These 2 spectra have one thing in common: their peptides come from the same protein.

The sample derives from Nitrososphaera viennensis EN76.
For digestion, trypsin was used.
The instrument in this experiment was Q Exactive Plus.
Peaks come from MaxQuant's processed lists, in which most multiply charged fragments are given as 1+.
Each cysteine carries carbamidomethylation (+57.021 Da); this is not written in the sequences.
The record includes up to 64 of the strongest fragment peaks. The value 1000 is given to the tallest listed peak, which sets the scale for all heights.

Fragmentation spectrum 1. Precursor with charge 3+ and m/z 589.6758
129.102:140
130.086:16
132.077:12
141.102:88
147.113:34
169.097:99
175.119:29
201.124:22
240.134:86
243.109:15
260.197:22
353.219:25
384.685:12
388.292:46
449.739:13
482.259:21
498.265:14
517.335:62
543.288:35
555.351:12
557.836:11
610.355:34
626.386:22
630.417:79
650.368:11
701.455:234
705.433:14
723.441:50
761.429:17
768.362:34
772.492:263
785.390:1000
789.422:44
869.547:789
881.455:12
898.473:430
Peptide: NQRLGTDLPAALEKLK (prob. 99%)
Fragment assignments:
y_1-H2O	129.102
y_1-NH3	130.086
PA-CO internal	141.102
y_1	147.113
PA internal	169.097
PAA internal	240.134
b_2	243.109
y_2	260.197
LPAA internal	353.219
b_7-NH3(2+)	384.685
y_3	388.292
b_8(2+)	449.739
PAALE internal	482.259
b_9(2+)	498.265
y_4	517.335
PAALEK internal	610.355
y_5	630.417
y_6	701.455
b_7-NH3	768.362
y_7	772.492
b_7	785.390
y_8	869.547
b_8-NH3	881.455
b_8	898.473

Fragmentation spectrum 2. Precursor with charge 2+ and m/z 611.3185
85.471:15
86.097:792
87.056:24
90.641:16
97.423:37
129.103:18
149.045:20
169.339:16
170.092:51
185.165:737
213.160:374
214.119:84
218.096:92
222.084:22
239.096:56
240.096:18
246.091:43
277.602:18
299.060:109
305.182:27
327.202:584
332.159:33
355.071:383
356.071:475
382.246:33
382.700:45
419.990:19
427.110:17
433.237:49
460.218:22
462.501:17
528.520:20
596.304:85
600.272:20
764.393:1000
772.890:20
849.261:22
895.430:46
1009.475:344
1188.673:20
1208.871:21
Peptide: IVNMPAYQSAK (prob. 99%)
Fragment assignments:
imm(L/I)	86.097
imm(N)	87.056
y_1-H2O	129.103
a_2	185.165
b_2	213.160
VN internal	214.119
NM-CO internal	218.096
NM internal	246.091
y_3	305.182
b_3	327.202
PAY internal	332.159
y_7(2+)	382.700
y_4	433.237
PAYQ internal	460.218
y_5	596.304
y_7	764.393
y_8	895.430
y_9	1009.475

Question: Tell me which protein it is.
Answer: Uncharacterized protein (NVIE_014250, A0A060HK41).

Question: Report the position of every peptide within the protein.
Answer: NQRLGTDLPAALEKLK (90-105), IVNMPAYQSAK (194-204).

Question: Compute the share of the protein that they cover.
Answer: 27 of 301 residues, which is 9%.